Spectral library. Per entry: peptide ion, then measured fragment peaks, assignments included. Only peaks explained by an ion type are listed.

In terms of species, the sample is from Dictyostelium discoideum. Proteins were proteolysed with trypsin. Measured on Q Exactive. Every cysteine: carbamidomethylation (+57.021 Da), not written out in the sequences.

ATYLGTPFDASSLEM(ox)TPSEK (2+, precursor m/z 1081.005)
249.159	0.167 (YL-CO internal)
272.158	0.080 (LGT internal)
277.152	0.105 (YL internal)
318.144	1.000 (b3-H2O)
336.154	0.259 (b3)
360.152	0.139 (PFD internal)
363.182	0.080 (y3)
435.219	0.126 (TYLG internal)
460.239	0.624 (y4)
544.271	0.104 (y5-NH3)
561.297	0.194 (y5)
589.297	0.465 (b6-H2O)
708.321	0.162 (y6)
777.850	0.185 (y14++)
837.367	0.170 (y7)
950.444	0.160 (y8)
1037.475	0.224 (b10)
1124.501	0.272 (y10)
1195.543	0.176 (y11)
1310.585	0.125 (y12)
1311.578	0.137 (y12 13C)
1554.699	0.986 (y14)
1712.766	0.214 (y16)
Reliability: 0.99

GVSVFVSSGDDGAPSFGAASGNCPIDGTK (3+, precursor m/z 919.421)
226.117	0.257 (b3-H2O)
244.128	0.109 (b3)
247.142	0.138 (VF internal)
305.180	0.312 (y3)
316.164	0.134 (SVF-H2O internal)
325.186	0.335 (b4-H2O)
334.176	0.171 (SVF internal)
343.201	0.130 (b4)
371.171	0.096 (CPI internal)
389.180	0.113 (PSFG internal)
420.207	0.340 (y4)
460.219	0.172 (PSFGA internal)
462.268	0.120 (a5)
472.254	0.482 (b5-H2O)
490.266	0.112 (b5)
531.250	0.175 (PSFGAA internal)
571.320	0.099 (b6-H2O)
589.333	0.130 (b6)
612.331	0.165 (y6-H2O)
630.345	0.894 (y6)
676.358	0.087 (b7)
789.853	0.147 (y16++)
790.371	0.516 (y7)
904.414	0.158 (y8)
961.437	0.825 (y9)
1048.465	1.000 (y10)
1050.457	0.106 (b11)
1119.503	0.448 (y11)
1160.500	0.239 (b13-H2O)
1178.523	0.195 (b13)
1190.543	0.173 (y12)
1247.575	0.450 (y13)
1578.721	0.255 (y16)
Reliability: 0.99

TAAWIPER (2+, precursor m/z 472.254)
70.066	0.307 (imm(P))
74.061	0.170 (a1)
84.045	0.071 (imm(E-H2O))
86.097	0.298 (imm(L/I))
102.055	0.033 (imm(E))
143.082	0.035 (AA internal)
145.097	0.979 (a2)
159.091	0.325 (imm(W))
173.092	1.000 (b2)
175.119	0.244 (y1)
199.107	0.044 (PE-CO internal)
226.119	0.084 (b3-H2O)
227.103	0.036 (PE internal)
230.128	0.099 (AW-CO internal)
244.129	0.259 (b3)
258.122	0.317 (AW internal)
342.180	0.030 (y5-NH3++)
384.189	0.210 (y3-NH3)
401.213	0.946 (y3)
430.210	0.045 (b4)
514.298	0.648 (y4)
700.377	0.453 (y5)
771.414	0.521 (y6)
Reliability: 0.99

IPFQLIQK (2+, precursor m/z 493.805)
70.065	1.000 (imm(P))
84.045	0.047 (imm(Q-NH3))
84.081	0.051 (imm(K-NH3))
86.097	0.541 (imm(L/I))
101.071	0.090 (imm(Q))
120.080	0.336 (imm(F))
129.102	0.147 (y1-H2O)
147.112	0.136 (y1)
183.149	0.106 (a2)
211.143	0.038 (b2)
217.133	0.187 (PF-CO internal)
242.150	0.055 (QL internal)
245.127	0.094 (PF internal)
257.160	0.057 (y2-H2O)
258.143	0.097 (y2-NH3)
275.169	0.107 (y2)
388.254	0.057 (y3)
428.748	0.072 (y7-NH3++)
437.260	0.574 (y7++)
486.269	0.225 (b4)
501.338	0.104 (y4)
599.347	0.086 (b5)
612.374	0.068 (y5-NH3)
629.392	0.133 (y5)
776.462	0.229 (y6)
873.512	0.098 (y7)
Reliability: 0.99